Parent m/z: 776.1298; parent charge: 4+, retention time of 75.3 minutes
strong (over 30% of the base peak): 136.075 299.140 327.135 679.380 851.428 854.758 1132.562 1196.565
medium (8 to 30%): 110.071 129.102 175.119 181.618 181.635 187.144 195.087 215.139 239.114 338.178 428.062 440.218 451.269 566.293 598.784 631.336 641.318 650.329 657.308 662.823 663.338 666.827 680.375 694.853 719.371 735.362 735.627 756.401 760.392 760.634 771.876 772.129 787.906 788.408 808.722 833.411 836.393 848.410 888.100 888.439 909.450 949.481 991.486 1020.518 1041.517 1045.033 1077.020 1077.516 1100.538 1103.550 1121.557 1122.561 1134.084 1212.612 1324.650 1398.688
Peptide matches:
  YYITHGTIATYNEHLKPTM(+15.99)GDIDLYR (98%)
Modifications: oxidation on M19; Chemical formula: C140H209N35O43S; Matched intensity: 74%; Specificity: one end was not made by the enzyme
Ions assigned: H immonium (110.071); Y immonium (136.075); y(1) (175.119); int IT-CO (187.144); int HG (195.087); int IT (215.139); int TH (239.114); a(2) (299.140); b(2) (327.135); y(2) (338.178); b(3) (440.218); y(3) (451.269); y(4) (566.293); y(10)^2+ (598.784); y(11)^2+ (662.823); y(5) (679.380); y(12)^2+ (719.371); y(25)^4+ (735.362); precursor-NH3^4+ (771.876); precursor-NH3^4+ 13C (772.129); y(13)^2+ (787.906); y(13)^2+ 13C (788.408); y(21)^3+ (808.722); y(7)-H2O (833.411); b(7) (836.393); y(7) (851.428); y(23)^3+ (888.100); y(23)^3+ 13C (888.439); y(15)^2+ (909.450); b(8) (949.481); b(9) (1020.518); y(17)^2+ (1041.517); y(18)^2+ (1077.020); y(18)^2+ 13C (1077.516); b(10)-H2O (1103.550); b(10) (1121.557); b(10) 13C (1122.561); y(10)-CH4SO (1132.562); y(10) (1196.565); y(21)^2+ (1212.612); y(11) (1324.650); b(12) (1398.688)

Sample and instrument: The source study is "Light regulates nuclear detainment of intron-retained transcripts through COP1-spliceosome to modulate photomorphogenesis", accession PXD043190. Species sampled: Arabidopsis thaliana. Experimental condition: genotype: DCS3 overexpression (HA tag); treatment: immunoprecipitation bait DCS3 (HA tag). Peptides were generated by digestion with trypsin. The instrument in this experiment was Orbitrap Fusion; ions were fragmented by HCD.